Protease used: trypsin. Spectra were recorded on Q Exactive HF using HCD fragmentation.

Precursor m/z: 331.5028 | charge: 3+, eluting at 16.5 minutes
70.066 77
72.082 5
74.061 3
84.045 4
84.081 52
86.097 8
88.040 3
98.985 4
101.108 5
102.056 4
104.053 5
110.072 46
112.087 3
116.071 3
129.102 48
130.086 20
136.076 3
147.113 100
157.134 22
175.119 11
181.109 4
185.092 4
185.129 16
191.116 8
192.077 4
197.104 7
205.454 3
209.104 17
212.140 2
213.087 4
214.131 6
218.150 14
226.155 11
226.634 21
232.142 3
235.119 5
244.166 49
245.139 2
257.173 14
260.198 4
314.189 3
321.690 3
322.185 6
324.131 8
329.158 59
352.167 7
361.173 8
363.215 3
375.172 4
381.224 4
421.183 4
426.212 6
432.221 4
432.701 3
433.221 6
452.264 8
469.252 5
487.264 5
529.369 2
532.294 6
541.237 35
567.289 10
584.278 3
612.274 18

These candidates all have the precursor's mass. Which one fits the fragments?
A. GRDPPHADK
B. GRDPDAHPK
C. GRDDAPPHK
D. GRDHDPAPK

B: GRDPDAHPK.

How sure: 99%
Fragment assignments:
immonium P	70.066
y(1)++	74.061
immonium K-NH3	84.081
immonium D	88.040
immonium K	101.108
immonium H	110.072
immonium R-NH3	112.087
y(1)-H2O	129.102
y(1)-NH3	130.086
y(1)	147.113
int AH-CO	181.109
int DP-CO	185.092
y(3)++	191.116
b(2)-NH3	197.104
int AH	209.104
int DP	213.087
b(2)	214.131
y(2)-H2O	226.155
y(4)++	226.634
int HP	235.119
y(2)	244.166
int DAH	324.131
b(3)	329.158
y(3)-H2O	363.215
b(7)++	375.172
y(3)	381.224
int PDAH	421.183
b(4)	426.212
y(4)	452.264
b(5)	541.237
y(5)	567.289
a(6)	584.278
b(6)	612.274